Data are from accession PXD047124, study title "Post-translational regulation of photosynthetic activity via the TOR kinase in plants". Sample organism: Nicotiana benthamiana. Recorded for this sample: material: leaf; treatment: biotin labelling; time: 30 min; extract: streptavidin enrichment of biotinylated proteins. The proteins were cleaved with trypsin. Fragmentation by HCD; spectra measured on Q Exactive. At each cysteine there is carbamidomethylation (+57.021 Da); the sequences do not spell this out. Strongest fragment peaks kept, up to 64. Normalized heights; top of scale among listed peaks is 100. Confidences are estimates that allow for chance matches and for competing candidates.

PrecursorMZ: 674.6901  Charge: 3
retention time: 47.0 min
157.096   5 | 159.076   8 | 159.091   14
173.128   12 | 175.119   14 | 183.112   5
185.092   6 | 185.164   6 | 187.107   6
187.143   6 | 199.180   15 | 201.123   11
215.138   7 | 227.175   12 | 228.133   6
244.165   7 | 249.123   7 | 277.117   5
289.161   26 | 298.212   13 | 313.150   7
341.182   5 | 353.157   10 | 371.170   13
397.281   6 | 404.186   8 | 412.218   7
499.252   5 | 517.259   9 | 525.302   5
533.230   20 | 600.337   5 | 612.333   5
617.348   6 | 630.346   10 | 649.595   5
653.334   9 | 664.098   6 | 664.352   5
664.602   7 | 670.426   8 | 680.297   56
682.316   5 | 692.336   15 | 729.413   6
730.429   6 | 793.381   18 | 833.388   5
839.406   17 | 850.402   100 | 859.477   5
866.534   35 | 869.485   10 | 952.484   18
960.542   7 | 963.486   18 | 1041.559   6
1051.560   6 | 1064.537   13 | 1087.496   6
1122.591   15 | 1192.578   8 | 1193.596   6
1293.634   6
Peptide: LSSASAIVTGATLGIFEDNR (confident, 99%)
Modifications: none
Formula: C87H144N24O31
Calculated monoisotopic mass: 2021.0429 Da
Mass error: +2.7 ppm
Explained intensity: 52%
Bonds covered: 13 of 19
Measured neutral mass: 2021.048 Da
Stretches of unproven order: L1-S2, S3-A6, T9-A11
Assigned peaks:
| m/z | ion |
|---|---|
| 159.076 | int SA |
| 173.128 | a2 |
| 175.119 | y1 |
| 183.112 | b2-H2O |
| 187.143 | int TL-CO |
| 201.123 | b2 |
| 215.138 | int TL |
| 249.123 | int FE-CO |
| 277.117 | int FE |
| 289.161 | y2 |
| 341.182 | b4-H2O |
| 404.186 | y3 |
| 499.252 | b6-H2O |
| 517.259 | b6 |
| 533.230 | y4 |
| 612.333 | b7-H2O |
| 630.346 | b7 |
| 680.297 | y5 |
| 729.413 | b8 |
| 793.381 | y6 |
| 850.402 | y7 |
| 963.486 | y8 |
| 1041.559 | b12-H2O |
| 1064.537 | y9 |
| 1293.634 | y12 |